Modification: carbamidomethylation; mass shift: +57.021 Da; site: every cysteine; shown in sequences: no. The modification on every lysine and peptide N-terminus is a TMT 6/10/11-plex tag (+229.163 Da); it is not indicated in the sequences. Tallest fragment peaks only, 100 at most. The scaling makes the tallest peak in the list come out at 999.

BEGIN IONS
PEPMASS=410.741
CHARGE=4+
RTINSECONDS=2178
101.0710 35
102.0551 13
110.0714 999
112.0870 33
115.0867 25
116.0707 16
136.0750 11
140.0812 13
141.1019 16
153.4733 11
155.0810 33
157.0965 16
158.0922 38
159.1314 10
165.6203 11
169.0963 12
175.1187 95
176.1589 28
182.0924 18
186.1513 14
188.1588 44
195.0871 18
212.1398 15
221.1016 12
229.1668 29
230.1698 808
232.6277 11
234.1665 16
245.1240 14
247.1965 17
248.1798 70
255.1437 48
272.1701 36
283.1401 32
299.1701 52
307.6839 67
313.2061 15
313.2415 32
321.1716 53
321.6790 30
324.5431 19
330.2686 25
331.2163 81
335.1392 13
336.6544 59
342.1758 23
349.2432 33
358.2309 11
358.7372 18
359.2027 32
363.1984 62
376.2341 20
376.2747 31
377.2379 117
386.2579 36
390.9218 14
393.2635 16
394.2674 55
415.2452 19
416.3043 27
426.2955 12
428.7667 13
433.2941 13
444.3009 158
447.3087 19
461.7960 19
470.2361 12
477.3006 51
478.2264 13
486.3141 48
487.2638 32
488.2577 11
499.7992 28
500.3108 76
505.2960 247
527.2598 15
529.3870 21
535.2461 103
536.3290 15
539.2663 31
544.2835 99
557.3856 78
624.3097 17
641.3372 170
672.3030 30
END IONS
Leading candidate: FQHKPGQSPR, probability 99%
Calculated mass: 1638.9360 Da | Bonds covered: 9 of 9 | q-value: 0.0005 | Cleavage: one end was not made by the enzyme | Order taken from the database: none
Assignments: imm. Q at 101.0710; imm. H at 110.0714; imm. R-NH3 at 112.0870; internal PG at 155.0810; y1-NH3 at 158.0922; y1 at 175.1187; whole tag at 230.1698; y2-NH3 at 255.1437; y2 at 272.1701; internal PGQ at 283.1401; y6 2+ at 321.1716; b3 2+ at 321.6790; y3-NH3 at 342.1758; a1 at 349.2432; y3 at 359.2027; b1 at 377.2379; y4-NH3 at 470.2361; a2 at 477.3006; y4 at 487.2638; y7 2+ at 499.7992; b4 2+ at 500.3108; b2 at 505.2960; y5-NH3 at 527.2598; y5 at 544.2835; y6-NH3 at 624.3097; y6 at 641.3372

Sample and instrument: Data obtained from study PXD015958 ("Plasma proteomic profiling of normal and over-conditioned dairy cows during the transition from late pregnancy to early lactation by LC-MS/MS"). Taxon: Bos taurus. The sample: strain: Holstein; material: blood plasma. Proteolysis was carried out with trypsin. Source instrument: Q Exactive Plus.